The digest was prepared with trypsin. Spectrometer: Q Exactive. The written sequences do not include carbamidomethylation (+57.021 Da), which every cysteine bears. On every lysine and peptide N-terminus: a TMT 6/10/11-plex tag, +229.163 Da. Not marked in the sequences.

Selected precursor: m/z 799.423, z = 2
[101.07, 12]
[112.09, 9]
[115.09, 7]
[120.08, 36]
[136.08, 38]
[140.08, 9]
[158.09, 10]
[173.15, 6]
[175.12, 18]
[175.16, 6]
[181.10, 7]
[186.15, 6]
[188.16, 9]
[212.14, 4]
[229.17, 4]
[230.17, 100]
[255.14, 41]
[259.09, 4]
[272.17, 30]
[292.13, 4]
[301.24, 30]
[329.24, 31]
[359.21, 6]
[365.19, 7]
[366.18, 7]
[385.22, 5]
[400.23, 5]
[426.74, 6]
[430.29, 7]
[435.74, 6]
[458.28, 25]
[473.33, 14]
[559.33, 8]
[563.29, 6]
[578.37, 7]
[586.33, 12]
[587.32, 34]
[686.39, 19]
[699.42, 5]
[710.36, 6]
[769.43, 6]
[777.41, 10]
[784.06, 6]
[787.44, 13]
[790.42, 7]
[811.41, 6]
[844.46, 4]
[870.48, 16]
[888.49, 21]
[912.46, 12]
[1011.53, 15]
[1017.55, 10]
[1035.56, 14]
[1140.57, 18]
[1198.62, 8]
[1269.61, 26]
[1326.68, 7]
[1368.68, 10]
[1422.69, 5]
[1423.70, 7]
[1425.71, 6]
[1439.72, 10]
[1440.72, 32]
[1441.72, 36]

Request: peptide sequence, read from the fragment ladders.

The precursor's neutral mass is 1596.831 Da, given m/z 799.423 and charge 2+.

In the y series, reading runs from the C-terminus and begins at water plus a proton (19.018):
y1 175.12: +156.10 = R
y2 272.17: +97.05 = P
y3 400.23: +128.06 = Q
y4 563.29: +163.06 = Y
y5 710.36: +147.07 = F
y6 811.41: +101.05 = T
y7 912.46: +101.05 = T
y8 1011.53: +99.07 = V
y9 1140.57: +129.04 = E
y10 1269.61: +129.04 = E
Remainder from the last y ion to MH+: 328.23 = V with the terminal +229.16

The b ladder begins at 1.007 (a proton) and is read from the N-terminus:
b1 329.24: +328.23 = V with the terminal +229.16
b2 458.28: +129.04 = E
b3 587.32: +129.04 = E
b4 686.39: +99.07 = V
b5 787.44: +101.05 = T
b6 888.49: +101.05 = T
b7 1035.56: +147.07 = F
b8 1198.62: +163.06 = Y
b9 1326.68: +128.06 = Q
Subtract the last b ion from the whole peptide (MH+, less water): 253.15 = a gap that fits P + R (order open)

The matched peptide is VEEVTTFYQPR, calculated mass 1596.835 Da.

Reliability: 0.99
Interpreted peaks:
immonium Q: 101.07
immonium R-17: 112.09
immonium F: 120.08
immonium Y: 136.08
y1-17: 158.09
y1: 175.12
whole tag: 230.17
y2-17: 255.14
internal-EE: 259.09
y2: 272.17
internal-YQ: 292.13
a1: 301.24
b1: 329.24
y3: 400.23
a2: 430.29
b2: 458.28
a3: 559.33
y4: 563.29
b3: 587.32
b4: 686.39
y5: 710.36
b5-18: 769.43
b5: 787.44
precursor-18^2: 790.42
y6: 811.41
b6-18: 870.48
b6: 888.49
y7: 912.46
y8: 1011.53
b7-18: 1017.55
b7: 1035.56
y9: 1140.57
b8: 1198.62
y10: 1269.61
b9: 1326.68